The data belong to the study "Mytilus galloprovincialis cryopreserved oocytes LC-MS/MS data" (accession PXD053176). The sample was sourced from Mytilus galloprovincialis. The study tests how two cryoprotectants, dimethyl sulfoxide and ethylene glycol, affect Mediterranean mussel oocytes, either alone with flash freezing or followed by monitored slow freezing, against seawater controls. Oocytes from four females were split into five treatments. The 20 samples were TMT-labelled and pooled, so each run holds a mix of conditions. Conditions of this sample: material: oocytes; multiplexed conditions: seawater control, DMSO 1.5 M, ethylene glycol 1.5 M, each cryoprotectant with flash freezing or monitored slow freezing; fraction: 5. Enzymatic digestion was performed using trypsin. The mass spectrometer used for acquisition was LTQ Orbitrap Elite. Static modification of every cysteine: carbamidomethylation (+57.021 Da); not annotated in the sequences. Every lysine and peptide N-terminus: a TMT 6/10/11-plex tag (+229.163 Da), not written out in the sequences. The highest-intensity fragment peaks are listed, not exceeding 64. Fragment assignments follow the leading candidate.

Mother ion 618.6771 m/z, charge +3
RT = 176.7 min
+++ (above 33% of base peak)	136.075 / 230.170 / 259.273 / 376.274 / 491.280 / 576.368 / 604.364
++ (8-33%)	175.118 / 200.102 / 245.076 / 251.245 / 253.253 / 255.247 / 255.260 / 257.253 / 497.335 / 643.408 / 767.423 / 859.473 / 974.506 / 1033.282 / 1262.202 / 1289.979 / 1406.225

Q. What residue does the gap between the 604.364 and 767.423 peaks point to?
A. The residue mass of tyrosine (Y) is 163.063, which matches the gap of 163.059.

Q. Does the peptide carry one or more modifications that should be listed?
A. No.

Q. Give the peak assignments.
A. y1 +R at 175.118, y5 at 643.408, y7 +TD at 859.473, y8 +D at 974.506, b3 +FGG at 491.280, b4 +I at 604.364, b5 +Y at 767.423, y4-NH3 at 497.335, a4 at 576.368, internal-DE at 245.076, imm(Y) at 136.075, tag ion at 230.170

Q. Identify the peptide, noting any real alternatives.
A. FGGIYIDTDEIILR 99%

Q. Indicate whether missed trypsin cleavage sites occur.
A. None were missed.